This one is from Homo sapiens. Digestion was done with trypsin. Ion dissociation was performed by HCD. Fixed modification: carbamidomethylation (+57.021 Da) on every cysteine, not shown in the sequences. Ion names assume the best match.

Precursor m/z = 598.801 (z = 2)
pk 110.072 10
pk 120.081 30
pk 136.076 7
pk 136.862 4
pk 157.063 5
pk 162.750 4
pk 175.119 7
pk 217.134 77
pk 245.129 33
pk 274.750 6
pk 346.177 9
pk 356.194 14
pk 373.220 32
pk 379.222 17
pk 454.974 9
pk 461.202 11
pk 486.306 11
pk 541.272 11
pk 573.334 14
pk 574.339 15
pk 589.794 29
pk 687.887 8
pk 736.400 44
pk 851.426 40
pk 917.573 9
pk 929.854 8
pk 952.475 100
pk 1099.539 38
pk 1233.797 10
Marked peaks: 175.119 y1, 373.220 y3, 486.306 y4, 573.334 y5, 736.400 y6, 851.426 y7, 952.475 y8, 1099.539 y9, 245.129 b2, 346.177 b3, 461.202 b4, 356.194 y3-NH3, 541.272 y9-H2O 2+, 217.134 a2, 589.794 p-H2O 2+, 120.081 imm. F, 136.076 imm. Y
Call: PFTN[Deamidated]YSIPTR
Probability correct: 99%
Other candidates: none in contention
Molecular formula: C55H81N13O17
Monoisotopic mass: 1195.5873 Da
Share of listed intensity explained: 83%
Cleavages seen: 8 of 9
Protein match: 5-hydroxytryptamine receptor 3C (HTR3C, Q8WXA8)
Residues: 56-65